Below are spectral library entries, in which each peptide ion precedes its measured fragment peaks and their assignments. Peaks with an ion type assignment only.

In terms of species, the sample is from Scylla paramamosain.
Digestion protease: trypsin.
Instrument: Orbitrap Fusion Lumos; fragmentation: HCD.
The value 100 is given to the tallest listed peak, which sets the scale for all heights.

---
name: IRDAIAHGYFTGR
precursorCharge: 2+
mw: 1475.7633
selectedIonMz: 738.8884
mass_to_charge: [110.071, 253.166, 640.378, 175.119, 368.193, 700.341, 417.733, 439.230, 195.088, 158.093, 120.081, 385.220, 209.103, 612.383, 266.125, 908.438, 389.222, 541.346, 112.087, 136.076, 837.401, 358.151, 270.193, 232.141, 569.339, 215.114, 456.257, 316.162, 181.109, 193.097, 428.262, 480.257, 429.189, 333.189, 221.092, 643.321]
rel_int: [100, 63, 60, 44, 41, 34, 31, 28, 26, 24, 23, 22, 21, 21, 21, 20, 20, 18, 17, 16, 16, 14, 14, 14, 13, 12, 11, 10, 10, 9, 9, 9, 8, 8, 7, 7]
label: ["H immonium", "b2-NH3", "b6", "y1", "b3-NH3", "y6", "b8^2", "b4-NH3", "HG internal", "y1-NH3", "F immonium", "b3", "AH internal", "a6", "AHG internal", "y8", "b7^2", "a5", "R-NH3 immonium", "Y immonium", "y7", "HGY internal", "b2", "y2", "b5", "y2-NH3", "b4", "y3-NH3", "AH-CO internal", "GY-CO internal", "a4", "y4", "AHGY internal", "y3", "GY internal", "y5"]
Match confidence: confident, 99%

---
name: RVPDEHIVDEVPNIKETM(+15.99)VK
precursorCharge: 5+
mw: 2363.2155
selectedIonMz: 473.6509
mass_to_charge: [597.299, 110.071, 468.257, 367.683, 734.358, 212.103, 129.102, 569.305, 120.081, 531.273, 706.363, 424.225, 267.109, 325.187, 687.404, 147.113, 130.087, 102.055, 751.402, 184.108, 249.099, 430.266, 256.177, 228.182, 246.182, 239.151, 559.309, 800.489, 240.135, 623.307, 258.145, 479.189, 213.087, 245.077, 380.193, 451.230]
rel_int: [100, 86, 64, 64, 50, 35, 29, 23, 20, 16, 15, 14, 13, 11, 10, 10, 8, 8, 8, 7, 7, 7, 7, 6, 5, 5, 5, 4, 4, 4, 4, 4, 4, 4, 4, 4]
label: ["b5", "H immonium", "b4", "b6^2", "b6", "PN internal", "y1-H2O", "a5", "b2-NH3^2", "b9^2", "a6", "b7^2", "EH internal", "PNI internal", "y6-CH4SO", "y1", "y1-NH3", "E immonium", "y6", "PN-CO internal", "EH-H2O internal", "y4-CH4SO", "b2", "a2", "y2", "b2-NH3", "y5-CH4SO", "y7-CH4SO", "KE-H2O internal", "y5", "KE internal", "PDEH internal", "PD internal", "DE internal", "EHI internal", "b4-NH3"]
Match confidence: confident, 99%

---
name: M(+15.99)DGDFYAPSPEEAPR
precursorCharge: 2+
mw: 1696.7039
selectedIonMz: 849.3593
mass_to_charge: [175.119, 120.081, 136.076, 882.429, 255.145, 356.145, 427.183, 158.092, 953.466, 199.071, 343.209, 435.119, 272.172, 472.251, 112.087, 263.070, 698.346, 320.091, 371.120, 326.181, 417.107, 102.055]
rel_int: [100, 92, 76, 70, 62, 61, 44, 39, 38, 38, 38, 36, 31, 30, 23, 23, 23, 20, 16, 16, 15, 14]
label: ["y1", "F immonium", "Y immonium", "y8", "y2-NH3", "PEE internal", "PEEA internal", "y1-NH3", "y9", "b2-CH4SO", "y3", "b4", "y2", "y4", "R-NH3 immonium", "b2", "y6", "b3", "b4-CH4SO", "y3-NH3", "b4-H2O", "E immonium"]
Match confidence: confident, 99%

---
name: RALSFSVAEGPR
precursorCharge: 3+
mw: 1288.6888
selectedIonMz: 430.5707
mass_to_charge: [329.193, 529.273, 120.081, 547.335, 634.367, 644.351, 428.262, 175.119, 312.167, 255.145, 662.362, 458.236, 575.330, 410.251, 400.267, 158.092, 211.119, 173.092, 341.230, 628.341, 313.235, 127.087, 272.172, 112.087, 155.082, 173.129, 440.225, 102.055, 715.373, 157.108, 228.146, 441.209, 201.087, 411.235, 201.123]
rel_int: [100, 90, 83, 63, 60, 59, 58, 55, 48, 46, 43, 43, 29, 27, 24, 21, 18, 18, 18, 17, 17, 16, 15, 14, 14, 13, 12, 11, 11, 10, 10, 9, 9, 8, 7]
label: ["y3", "y5", "F immonium", "a5", "a6", "b6-H2O", "b4", "y1", "y3-NH3", "y2-NH3", "b6", "y4", "b5", "b4-H2O", "a4", "y1-NH3", "b2-NH3", "AE-CO internal", "b3", "y6", "a3", "GP-CO internal", "y2", "R-NH3 immonium", "GP internal", "LS-CO internal", "y4-H2O", "E immonium", "y7", "y1-H2O", "b2", "y4-NH3", "AE internal", "b4-NH3", "LS internal"]
Match confidence: confident, 99%

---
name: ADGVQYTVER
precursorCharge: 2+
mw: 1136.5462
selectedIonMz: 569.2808
mass_to_charge: [175.119, 136.076, 795.400, 667.341, 187.071, 244.093, 504.277, 778.372, 158.093, 101.071, 112.087, 304.162, 159.077, 102.055, 287.135, 777.390, 951.490, 403.230]
rel_int: [100, 55, 47, 47, 40, 36, 24, 23, 20, 19, 17, 15, 15, 14, 12, 12, 11, 9]
label: ["y1", "Y immonium", "y6", "y5", "b2", "b3", "y4", "y6-NH3", "y1-NH3", "Q immonium", "R-NH3 immonium", "y2", "a2", "E immonium", "y2-NH3", "y6-H2O", "y8", "y3"]
Match confidence: confident, 99%